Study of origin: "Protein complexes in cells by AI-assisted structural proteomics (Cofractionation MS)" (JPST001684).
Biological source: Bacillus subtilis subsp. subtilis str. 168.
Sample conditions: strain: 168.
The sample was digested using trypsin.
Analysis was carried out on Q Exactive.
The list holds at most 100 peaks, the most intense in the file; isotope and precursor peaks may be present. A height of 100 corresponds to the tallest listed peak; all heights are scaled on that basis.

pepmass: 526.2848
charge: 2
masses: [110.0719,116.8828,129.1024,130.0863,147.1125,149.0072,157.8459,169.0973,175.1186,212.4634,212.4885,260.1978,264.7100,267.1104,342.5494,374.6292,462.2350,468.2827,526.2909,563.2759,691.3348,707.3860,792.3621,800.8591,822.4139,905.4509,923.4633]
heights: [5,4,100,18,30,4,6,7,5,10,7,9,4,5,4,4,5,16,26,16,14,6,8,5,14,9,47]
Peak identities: 147.1125 is y(1), 260.1978 is y(2), 707.3860 is y(7), 822.4139 is y(8), 923.4633 is y(9), 462.2350 is y(9)++, 691.3348 is b(7), 792.3621 is b(8), 905.4509 is b(9), 129.1024 is y(1)-H2O, 130.0863 is y(1)-NH3
Shortlist:
* KTDTSSATIK - 99%
PTMs: none | Formula: C43H78N12O18 | Theoretical neutral mass: 1050.5557 Da | Precursor error: -0.6 ppm | Matched intensity: 67% | Bond coverage: 6 of 9 | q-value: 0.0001 | Precursor neutral mass: 1050.555 Da